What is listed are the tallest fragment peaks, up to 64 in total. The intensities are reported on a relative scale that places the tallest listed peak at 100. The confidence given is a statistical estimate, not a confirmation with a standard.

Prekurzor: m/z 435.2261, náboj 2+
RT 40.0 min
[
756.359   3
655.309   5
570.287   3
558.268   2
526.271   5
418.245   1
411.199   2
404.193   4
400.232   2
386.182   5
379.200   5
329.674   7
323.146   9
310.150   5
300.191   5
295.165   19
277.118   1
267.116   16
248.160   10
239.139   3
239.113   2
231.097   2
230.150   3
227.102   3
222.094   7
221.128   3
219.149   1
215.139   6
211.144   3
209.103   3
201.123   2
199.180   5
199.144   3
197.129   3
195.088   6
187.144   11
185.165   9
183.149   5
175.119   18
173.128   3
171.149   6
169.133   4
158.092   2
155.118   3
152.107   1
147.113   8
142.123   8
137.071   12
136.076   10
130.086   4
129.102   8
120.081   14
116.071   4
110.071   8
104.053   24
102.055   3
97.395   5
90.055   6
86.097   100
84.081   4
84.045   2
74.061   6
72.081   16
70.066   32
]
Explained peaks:
- y1 +K, 147.113
- y2 +T, 248.160
- y3 +M, 379.200
- y4 +F, 526.271
- y5 +E, 655.309
- y6 +T, 756.359
- b2 +LT, 215.139
- y1-H2O, 129.102
- y1-NH3, 130.086
- y2-H2O, 230.150
- b2-H2O, 197.129
- a2, 187.144
- internal TE, 231.097
- internal EF, 277.118
- Imm-T, 74.061
- Imm-E-H2O, 84.045
- Imm-K-NH3, 84.081
- Imm-L/I, 86.097
- Imm-E, 102.055
- Imm-M, 104.053
- Imm-F, 120.081
Best candidate: LTEFMTK
Est. probability: 95%
Mods: none | Formula: C39H64N8O12S | Monoisotopic mass: 868.4364 Da | Backbone bonds with an ion: 6 of 6 | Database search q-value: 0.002 | From protein: ADP-ribosylglycohydrolase (PLOB_00006860, A0ABN8QIR1) | Position in protein: 157-163 | Measured neutral mass: 868.438 Da

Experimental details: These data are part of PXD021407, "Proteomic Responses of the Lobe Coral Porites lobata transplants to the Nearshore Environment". Sampled organism(s): Porites lobata. Sample conditions: material: coral fragment; extract: host S9 post-mitochondrial protein fraction, tryptic digest. The protease here was trypsin. Fragmentation was carried out by HCD, with Q Exactive as the instrument.